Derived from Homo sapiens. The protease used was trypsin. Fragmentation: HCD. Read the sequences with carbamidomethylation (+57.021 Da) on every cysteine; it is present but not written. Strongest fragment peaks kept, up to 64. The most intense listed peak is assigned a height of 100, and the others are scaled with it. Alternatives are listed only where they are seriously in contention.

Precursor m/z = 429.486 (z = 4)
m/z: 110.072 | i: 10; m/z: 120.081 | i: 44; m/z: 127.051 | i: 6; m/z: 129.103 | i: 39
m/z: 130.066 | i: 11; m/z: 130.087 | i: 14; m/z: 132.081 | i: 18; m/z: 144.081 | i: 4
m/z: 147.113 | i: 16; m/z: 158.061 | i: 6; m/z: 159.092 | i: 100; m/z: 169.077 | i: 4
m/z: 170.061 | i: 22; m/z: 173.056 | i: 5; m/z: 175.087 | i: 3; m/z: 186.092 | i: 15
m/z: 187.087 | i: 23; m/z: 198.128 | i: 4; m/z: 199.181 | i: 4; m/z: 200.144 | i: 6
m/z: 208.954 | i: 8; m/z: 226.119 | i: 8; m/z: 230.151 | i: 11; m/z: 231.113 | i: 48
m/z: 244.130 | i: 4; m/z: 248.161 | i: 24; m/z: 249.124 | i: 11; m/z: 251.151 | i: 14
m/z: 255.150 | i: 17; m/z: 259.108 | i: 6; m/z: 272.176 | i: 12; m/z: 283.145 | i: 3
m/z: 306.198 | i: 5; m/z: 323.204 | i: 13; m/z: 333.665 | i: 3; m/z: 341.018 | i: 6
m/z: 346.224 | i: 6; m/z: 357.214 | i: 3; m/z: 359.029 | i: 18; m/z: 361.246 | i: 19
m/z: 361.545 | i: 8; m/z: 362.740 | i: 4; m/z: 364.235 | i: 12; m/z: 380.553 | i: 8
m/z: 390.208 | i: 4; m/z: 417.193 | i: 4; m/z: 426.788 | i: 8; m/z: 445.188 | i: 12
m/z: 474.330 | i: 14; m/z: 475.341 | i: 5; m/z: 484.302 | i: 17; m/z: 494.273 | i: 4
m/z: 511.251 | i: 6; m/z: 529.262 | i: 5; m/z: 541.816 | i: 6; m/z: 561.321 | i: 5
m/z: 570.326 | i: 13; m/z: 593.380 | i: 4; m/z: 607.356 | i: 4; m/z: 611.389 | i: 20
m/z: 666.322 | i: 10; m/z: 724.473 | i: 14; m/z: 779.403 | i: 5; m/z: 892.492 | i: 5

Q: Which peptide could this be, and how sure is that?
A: EFWLGN[Deamidated]DKIHLLTK 99%

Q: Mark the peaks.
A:
- imm(H), 110.07
- imm(F), 120.08
- y(1)-H2O, 129.10
- y(1)-NH3, 130.09
- y(1), 147.11
- imm(W), 159.09
- internal GN[Deamidated], 173.06
- y(2)-H2O, 230.15
- internal DK, 244.13
- y(2), 248.16
- a(2), 249.12
- internal IH, 251.15
- b(2)-H2O, 259.11
- y(5)^2+, 306.20
- y(8)^3+, 323.20
- internal DKI, 357.21
- y(3), 361.25
- y(9)^3+, 361.55
- y(6)^2+, 362.74
- internal IHL, 364.24
- y(10)^3+, 380.55
- y(7)^2+, 426.79
- b(3)-H2O, 445.19
- y(4), 474.33
- y(8)^2+, 484.30
- internal DKIH, 494.27
- y(9)^2+, 541.82
- y(10)-H2O^2+, 561.32
- y(10)^2+, 570.33
- y(5)-H2O, 593.38
- y(5), 611.39
- y(6), 724.47